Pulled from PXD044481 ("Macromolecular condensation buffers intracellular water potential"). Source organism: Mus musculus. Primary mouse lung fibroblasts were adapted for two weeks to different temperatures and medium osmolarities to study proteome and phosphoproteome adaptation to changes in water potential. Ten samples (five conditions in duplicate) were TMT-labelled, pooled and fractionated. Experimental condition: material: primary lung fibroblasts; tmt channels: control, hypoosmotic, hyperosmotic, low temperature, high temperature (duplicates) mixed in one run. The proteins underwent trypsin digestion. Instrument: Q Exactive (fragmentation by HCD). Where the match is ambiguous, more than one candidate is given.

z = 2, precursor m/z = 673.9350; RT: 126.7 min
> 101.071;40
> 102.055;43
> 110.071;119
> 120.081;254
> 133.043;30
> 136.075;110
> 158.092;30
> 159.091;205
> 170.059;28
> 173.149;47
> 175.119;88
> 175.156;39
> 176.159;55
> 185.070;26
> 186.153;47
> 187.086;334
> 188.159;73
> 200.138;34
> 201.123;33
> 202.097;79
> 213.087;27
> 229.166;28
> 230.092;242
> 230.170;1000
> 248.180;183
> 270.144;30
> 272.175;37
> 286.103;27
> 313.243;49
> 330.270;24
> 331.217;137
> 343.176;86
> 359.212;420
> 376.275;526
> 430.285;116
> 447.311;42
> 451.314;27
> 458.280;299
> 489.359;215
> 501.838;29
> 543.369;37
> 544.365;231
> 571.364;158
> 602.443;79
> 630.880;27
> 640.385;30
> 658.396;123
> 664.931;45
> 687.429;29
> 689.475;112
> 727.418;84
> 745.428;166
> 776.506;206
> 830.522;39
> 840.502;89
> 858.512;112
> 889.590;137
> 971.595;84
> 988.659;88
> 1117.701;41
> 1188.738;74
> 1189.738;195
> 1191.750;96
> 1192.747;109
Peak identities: 376.275 is y1, 489.359 is y2, 602.443 is y3, 689.475 is y4, 776.506 is y5, 889.590 is y6, 988.659 is y7, 359.212 is b1, 458.280 is b2, 571.364 is b3, 658.396 is b4, 745.428 is b5, 858.512 is b6, 971.595 is b7, 640.385 is b4-H2O, 727.418 is b5-H2O, 840.502 is b6-H2O, 331.217 is a1, 430.285 is a2, 543.369 is a3, 830.522 is a6, 664.931 is prec-H2O²⁺, 201.123 is int LS, 102.055 is E immonium, 230.170 is intact tag
Shortlist: {"[TMT6plex]-EVLSSILK[TMT6plex]": 0.99}
PTMs: a TMT 6/10/11-plex tag on the N-terminus and a TMT 6/10/11-plex tag on K8 | Chemical formula: C56[13C]8H113N11[15N]2O17 | Monoisotopic mass: 1345.8586 Da | Precursor mass error: -2.4 ppm | Intensity explained: 57% | Cleavages seen: 7 of 7 | Species: Mus musculus